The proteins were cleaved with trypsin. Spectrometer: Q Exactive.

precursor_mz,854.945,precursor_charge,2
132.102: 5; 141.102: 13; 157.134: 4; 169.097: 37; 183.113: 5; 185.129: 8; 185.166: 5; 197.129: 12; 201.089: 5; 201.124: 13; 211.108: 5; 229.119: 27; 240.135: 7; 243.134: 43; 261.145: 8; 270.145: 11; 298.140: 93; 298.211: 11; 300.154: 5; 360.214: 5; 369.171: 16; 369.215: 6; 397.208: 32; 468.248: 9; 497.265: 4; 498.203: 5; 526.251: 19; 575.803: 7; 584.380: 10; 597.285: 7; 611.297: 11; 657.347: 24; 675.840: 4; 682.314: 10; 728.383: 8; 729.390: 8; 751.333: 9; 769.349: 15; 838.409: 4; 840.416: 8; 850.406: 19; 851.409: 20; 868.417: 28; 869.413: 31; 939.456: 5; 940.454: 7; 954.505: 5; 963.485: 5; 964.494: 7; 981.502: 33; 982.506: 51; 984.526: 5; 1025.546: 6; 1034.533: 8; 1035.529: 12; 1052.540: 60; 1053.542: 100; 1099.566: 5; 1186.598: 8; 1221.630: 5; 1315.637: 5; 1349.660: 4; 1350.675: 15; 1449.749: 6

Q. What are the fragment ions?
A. y1 132.102, y2 261.145, y3 360.214, y6 657.347, y7 728.383, b7 682.314, b8 769.349, b9 868.417, b10 981.502, b11 1052.540, b14 1349.660, y2-H2O 243.134, b2-H2O 197.129, b8-H2O 751.333, b9-H2O 850.406, b10-H2O 963.485, b11-H2O 1034.533, a9 840.416, int. APA 240.135, int. PAE 298.140, int. AEV 300.154, int. PAEV 397.208, int. PAEVE 526.251, b9-H2O isotope 851.409

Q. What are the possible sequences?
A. LTGSHDASVIAPAEVEL
Confidence in the match: 0.99

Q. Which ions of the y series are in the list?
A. y1, y2, y3, y6 and y7.

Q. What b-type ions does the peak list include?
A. b7, b8, b9, b10, b11 and b14.